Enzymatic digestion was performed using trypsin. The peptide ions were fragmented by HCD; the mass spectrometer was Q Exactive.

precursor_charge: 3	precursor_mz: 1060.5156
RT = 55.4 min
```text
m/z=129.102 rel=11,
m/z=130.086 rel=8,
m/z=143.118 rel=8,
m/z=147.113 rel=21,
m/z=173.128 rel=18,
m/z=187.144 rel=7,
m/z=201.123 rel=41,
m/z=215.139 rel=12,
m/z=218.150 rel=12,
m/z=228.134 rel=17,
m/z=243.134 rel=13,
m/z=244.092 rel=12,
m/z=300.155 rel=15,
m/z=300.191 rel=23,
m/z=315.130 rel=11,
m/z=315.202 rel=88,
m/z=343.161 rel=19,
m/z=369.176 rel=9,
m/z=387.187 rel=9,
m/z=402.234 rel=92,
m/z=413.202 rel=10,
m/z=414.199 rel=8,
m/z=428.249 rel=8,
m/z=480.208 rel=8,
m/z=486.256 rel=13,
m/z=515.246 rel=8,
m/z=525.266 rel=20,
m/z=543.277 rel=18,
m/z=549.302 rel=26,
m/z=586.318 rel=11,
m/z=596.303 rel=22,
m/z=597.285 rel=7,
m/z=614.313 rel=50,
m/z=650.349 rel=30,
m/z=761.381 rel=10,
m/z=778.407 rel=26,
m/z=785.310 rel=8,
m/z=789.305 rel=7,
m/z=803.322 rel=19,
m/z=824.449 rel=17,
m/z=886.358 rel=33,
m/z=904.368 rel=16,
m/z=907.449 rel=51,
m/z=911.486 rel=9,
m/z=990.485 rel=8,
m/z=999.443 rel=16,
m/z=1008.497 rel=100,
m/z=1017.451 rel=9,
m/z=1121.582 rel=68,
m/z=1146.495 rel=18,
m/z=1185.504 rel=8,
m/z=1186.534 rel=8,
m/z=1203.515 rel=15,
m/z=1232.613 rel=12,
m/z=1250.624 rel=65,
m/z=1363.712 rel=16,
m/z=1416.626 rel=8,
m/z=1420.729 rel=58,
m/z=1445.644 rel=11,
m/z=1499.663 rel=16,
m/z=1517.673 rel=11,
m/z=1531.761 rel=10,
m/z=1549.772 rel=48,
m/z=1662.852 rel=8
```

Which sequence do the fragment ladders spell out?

The precursor is at m/z 1060.5156, its charge is 3+, and its neutral mass is 3178.525 Da.

y series, read from the C-terminus, beginning at water plus a proton (19.018):
y1 147.113: +128.095 = K
y2 218.150: +71.037 = A
y3 315.202: +97.052 = P
y4 402.234: +87.032 = S
y5 549.302: +147.068 = F
y6 650.349: +101.047 = T
y7 778.407: +128.058 = Q
y8 907.449: +129.042 = E
y9 1008.497: +101.048 = T
y10 1121.582: +113.085 = L/I
y11 1250.624: +129.042 = E
y12 1363.712: +113.088 = L/I
y13 1420.729: +57.017 = G
y14 1549.772: +129.043 = E
y15 1662.852: +113.080 = L/I
MH+ minus the last y ion: 1516.68 = residues not identified by this step

b series, read from the N-terminus, beginning at a proton (1.007):
b2 201.123: +200.116 = a gap consistent with L/I + S, or T + V
b3 300.191: +99.068 = V
b4 428.249: +128.058 = Q
b5 543.277: +115.028 = D
b6 614.313: +71.036 = A
b8 824.449: +210.136 = a gap consistent with L/I + P
b9 911.486: +87.037 = S
b11 1186.534: +275.048 = a gap consistent with C(+57.02) + D
b13 1416.626: +230.092 = a gap consistent with E + T, or M + V
b14 1517.673: +101.047 = T

These steps get as far as [200.116]VQDA[210.136]S[275.048][230.092]TLEGLELTEQTFSPAK, leaving the gaps open. L is written for L/I.

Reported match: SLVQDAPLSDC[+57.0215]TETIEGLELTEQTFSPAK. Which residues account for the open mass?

200.116 = SL (calculated 200.116)
210.136 = PL (calculated 210.137)
275.048 = DC[+57.0215] (calculated 275.058)
230.092 = TE (calculated 230.090)
Peptide mass: 3178.523 Da (calculated).

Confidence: secure
Explained peaks: 129.10 = y1-H2O+, 130.09 = y1-NH3+, 147.11 = y1+, 173.13 = a2+, 187.14 = internal-TI-CO, 201.12 = b2+, 215.14 = internal-TI, 218.15 = y2+, 228.13 = internal-VQ, 243.13 = internal-IE, 244.09 = internal-QD, 300.16 = internal-IEG, 300.19 = b3+, 315.13 = internal-QDA, 315.20 = y3+, 343.16 = internal-VQD, 402.23 = y4+, 413.20 = internal-PLSD, 414.20 = internal-VQDA, 428.25 = b4+, 525.27 = b5-H2O+, 543.28 = b5+, 549.30 = y5+, 586.32 = a6+, 596.30 = b6-H2O+, 597.29 = b6-NH3+, 614.31 = b6+, 650.35 = y6+, 761.38 = y7-NH3+, 778.41 = y7+, 824.45 = b8+, 907.45 = y8+, 911.49 = b9+, 990.49 = y9-H2O+, 1008.50 = y9+, 1121.58 = y10+, 1186.53 = b11+, 1232.61 = y11-H2O+, 1250.62 = y11+, 1363.71 = y12+, 1416.63 = b13+, 1420.73 = y13+, 1499.66 = b14-H2O+, 1517.67 = b14+, 1531.76 = y14-H2O+, 1549.77 = y14+, 1662.85 = y15+